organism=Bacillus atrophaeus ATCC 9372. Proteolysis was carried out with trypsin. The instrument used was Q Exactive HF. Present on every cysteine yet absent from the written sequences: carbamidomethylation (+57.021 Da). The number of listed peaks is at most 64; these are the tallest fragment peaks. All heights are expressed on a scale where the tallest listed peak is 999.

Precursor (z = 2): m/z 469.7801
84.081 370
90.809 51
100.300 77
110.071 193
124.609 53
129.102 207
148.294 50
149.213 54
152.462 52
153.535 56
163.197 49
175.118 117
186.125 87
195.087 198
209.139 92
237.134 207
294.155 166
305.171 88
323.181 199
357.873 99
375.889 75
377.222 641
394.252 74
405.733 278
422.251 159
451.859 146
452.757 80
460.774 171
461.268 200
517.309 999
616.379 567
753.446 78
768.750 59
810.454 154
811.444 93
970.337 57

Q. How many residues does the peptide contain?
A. 9 residues long.

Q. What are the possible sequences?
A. KGHVGVVSR (prob. 99%)

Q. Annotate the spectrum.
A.
y1 175.118
y5 517.309
y6 616.379
y7 753.446
y7^2 377.222
y8 810.454
y8^2 405.733
b2 186.125
b3 323.181
b4 422.251
b3-18 305.171
parent-18^2 460.774
parent-17^2 461.268
int GH 195.087
int HV-28 209.139
int HV 237.134
int GHV 294.155
imm. K-17 84.081
imm. H 110.071

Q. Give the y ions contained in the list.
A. y1, y5, y6, y7 and y8.

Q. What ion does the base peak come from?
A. The ion y5 gives the peak at m/z 517.309; it corresponds to the last 5 residues (GVVSR), charge 1+.